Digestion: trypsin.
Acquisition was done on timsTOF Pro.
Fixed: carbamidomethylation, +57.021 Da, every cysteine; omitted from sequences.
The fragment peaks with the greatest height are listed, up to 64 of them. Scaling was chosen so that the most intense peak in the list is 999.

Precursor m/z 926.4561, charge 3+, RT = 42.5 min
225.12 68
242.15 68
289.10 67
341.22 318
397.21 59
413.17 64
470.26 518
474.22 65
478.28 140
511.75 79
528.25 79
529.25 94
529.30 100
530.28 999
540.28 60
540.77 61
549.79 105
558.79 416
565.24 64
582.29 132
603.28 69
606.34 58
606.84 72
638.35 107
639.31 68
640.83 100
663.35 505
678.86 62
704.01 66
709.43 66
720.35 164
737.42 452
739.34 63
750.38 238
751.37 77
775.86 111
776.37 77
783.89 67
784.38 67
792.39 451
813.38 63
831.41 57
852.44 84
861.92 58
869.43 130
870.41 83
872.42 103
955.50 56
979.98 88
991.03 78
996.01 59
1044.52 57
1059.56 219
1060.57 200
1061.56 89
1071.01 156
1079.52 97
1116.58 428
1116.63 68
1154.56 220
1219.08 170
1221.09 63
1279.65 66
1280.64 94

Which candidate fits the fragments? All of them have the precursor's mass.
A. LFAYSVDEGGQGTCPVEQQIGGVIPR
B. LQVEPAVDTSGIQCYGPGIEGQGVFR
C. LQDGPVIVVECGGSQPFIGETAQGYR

(B)

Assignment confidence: confident, 99%
Peak assignments:
225.12: b2-NH3+
242.15: b2+
289.10: int QC
341.22: b3+
397.21: int VEPA
470.26: b4+
478.28: y4+
530.28: y10++
549.79: y11-H2O++
558.79: y11++
582.29: int PGIEGQ
606.34: y5+
638.35: b6+
663.35: y6+
709.43: a7+
720.35: y13++
737.42: b7+
775.86: y14-NH3++
784.38: y14++
792.39: y7+
852.44: b8+
869.43: y16++
1059.56: y10+
1079.52: b11-H2O+
1116.58: y11+
1154.56: y22++
1219.08: y23++
1279.65: y12+